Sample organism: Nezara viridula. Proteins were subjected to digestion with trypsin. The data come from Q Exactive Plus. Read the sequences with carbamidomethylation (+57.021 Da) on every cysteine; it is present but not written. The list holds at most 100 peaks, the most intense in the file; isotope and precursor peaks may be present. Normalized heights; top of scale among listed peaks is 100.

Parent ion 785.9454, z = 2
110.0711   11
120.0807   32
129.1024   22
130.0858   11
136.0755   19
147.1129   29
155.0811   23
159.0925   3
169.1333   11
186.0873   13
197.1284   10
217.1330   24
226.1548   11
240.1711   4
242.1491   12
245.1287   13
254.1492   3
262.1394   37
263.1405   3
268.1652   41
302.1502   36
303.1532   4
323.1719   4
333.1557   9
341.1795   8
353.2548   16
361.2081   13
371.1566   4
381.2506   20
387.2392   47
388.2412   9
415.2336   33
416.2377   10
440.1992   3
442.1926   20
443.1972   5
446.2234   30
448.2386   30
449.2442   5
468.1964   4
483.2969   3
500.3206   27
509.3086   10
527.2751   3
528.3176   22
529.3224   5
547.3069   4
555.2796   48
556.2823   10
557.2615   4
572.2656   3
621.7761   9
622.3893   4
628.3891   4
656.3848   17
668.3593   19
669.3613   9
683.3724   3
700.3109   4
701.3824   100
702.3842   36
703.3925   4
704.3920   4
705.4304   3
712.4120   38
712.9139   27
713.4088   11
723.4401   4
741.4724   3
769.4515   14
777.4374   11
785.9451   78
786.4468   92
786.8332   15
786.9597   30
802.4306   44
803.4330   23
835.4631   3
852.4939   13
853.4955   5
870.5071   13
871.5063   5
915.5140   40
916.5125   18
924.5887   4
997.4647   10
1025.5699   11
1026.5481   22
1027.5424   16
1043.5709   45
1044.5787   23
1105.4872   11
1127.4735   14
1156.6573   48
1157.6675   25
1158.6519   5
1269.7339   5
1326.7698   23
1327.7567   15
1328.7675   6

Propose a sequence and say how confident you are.
FPGLIQLTPGVSVDK
Confidence: very strong
Competing matches: nothing close

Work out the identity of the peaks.
Imm-F 120.0807
y(1)-H2O 129.1024
y(1)-NH3 130.0858
y(1) 147.1129
internal-PG 155.0811
a(2) 217.1330
internal-IQ 242.1491
b(2) 245.1287
internal-PGV 254.1492
y(2) 262.1394
y(2) isotope 263.1405
internal-PGL 268.1652
b(3) 302.1502
b(3) isotope 303.1532
internal-PGVS 341.1795
y(3) 361.2081
internal-PGLI 381.2506
a(4) 387.2392
a(4) isotope 388.2412
b(4) 415.2336
b(4) isotope 416.2377
y(4) 448.2386
y(4) isotope 449.2442
a(5) 500.3206
internal-PGLIQ 509.3086
b(5) 528.3176
b(5) isotope 529.3224
y(5) 547.3069
internal-PGVSVD 555.2796
internal-PGVSVD isotope 556.2823
internal-PGLIQL 622.3893
y(7)-H2O 683.3724
y(7) 701.3824
y(7) isotope 702.3842
y(7) 2nd isotope 703.3925
y(7) 3rd isotope 704.3920
y(14)^2+ 712.4120
y(14)^2+ isotope 712.9139
precursor-NH3^2+ 777.4374
precursor^2+ 785.9451
precursor^2+ isotope 786.4468
y(8) 802.4306
y(8) isotope 803.4330
b(8)-H2O 852.4939
b(8)-H2O isotope 853.4955
b(8) 870.5071
b(8) isotope 871.5063
y(9) 915.5140
y(9) isotope 916.5125
y(10)-H2O 1025.5699
y(10)-NH3 1026.5481
y(10)-NH3 isotope 1027.5424
y(10) 1043.5709
y(10) isotope 1044.5787
y(11) 1156.6573
y(11) isotope 1157.6675
y(12) 1269.7339
y(13) 1326.7698

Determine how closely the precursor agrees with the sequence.
We calculate m/z 785.9456, so the error is -0.3 ppm.

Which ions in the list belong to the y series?
y1, y2, y3, y4, y5, y7, y8, y9, y10, y11, y12, y13 and y14.

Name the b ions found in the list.
b2, b3, b4, b5 and b8.

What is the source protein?
Uridine 5'-monophosphate synthase (NEZAVI_LOCUS2519, A0A9P0E7X1), residues 397 to 411.